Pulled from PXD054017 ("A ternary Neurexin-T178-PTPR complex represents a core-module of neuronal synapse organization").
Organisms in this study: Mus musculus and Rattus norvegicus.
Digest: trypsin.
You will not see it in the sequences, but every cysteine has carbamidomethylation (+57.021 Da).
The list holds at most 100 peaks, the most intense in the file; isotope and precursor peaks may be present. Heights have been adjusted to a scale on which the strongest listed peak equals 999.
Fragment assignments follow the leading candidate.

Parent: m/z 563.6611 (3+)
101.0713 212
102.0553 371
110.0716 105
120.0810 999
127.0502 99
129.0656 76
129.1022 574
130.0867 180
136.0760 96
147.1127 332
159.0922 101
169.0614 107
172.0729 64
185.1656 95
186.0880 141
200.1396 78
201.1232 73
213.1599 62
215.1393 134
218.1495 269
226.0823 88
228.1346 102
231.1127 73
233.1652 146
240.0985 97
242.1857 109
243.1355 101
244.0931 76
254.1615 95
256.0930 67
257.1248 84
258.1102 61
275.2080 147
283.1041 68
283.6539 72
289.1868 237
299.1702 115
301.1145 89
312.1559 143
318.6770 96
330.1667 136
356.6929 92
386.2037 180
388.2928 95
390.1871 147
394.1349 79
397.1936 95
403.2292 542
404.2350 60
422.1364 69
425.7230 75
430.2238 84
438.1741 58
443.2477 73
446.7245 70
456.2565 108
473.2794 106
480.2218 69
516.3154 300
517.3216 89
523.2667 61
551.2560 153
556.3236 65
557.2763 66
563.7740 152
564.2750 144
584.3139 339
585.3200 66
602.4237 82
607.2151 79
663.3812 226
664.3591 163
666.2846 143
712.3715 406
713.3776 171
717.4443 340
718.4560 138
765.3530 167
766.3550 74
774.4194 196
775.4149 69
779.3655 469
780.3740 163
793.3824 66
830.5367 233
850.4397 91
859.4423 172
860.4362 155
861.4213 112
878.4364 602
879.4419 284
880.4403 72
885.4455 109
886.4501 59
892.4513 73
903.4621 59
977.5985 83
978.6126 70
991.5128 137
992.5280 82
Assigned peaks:
147.1127	y1
275.2080	y2
388.2928	y3
602.4237	y5
717.4443	y6
830.5367	y7
977.5985	y8
254.1615	b2
456.2565	b4
584.3139	b5
712.3715	b6
356.6929	b6^2+
859.4423	b7
430.2238	b7^2+
129.1022	y1-18
130.0867	y1-17
283.6539	b5-18^2+
556.3236	a5
312.1559	internal IDT-18
330.1667	internal IDT
443.2477	internal IDTI
101.0713	imm(Q)
120.0810	imm(F)
585.3200	b5 13C
713.3776	b6 13C
Peptide matches: {"RPTTQQFIDTIIKK": "very strong, 99%"}
Elemental formula: C76H129N21O22 | Theoretical neutral mass: 1687.9621 Da | Explained intensity: 35% | Cleavages seen: 10 of 13 | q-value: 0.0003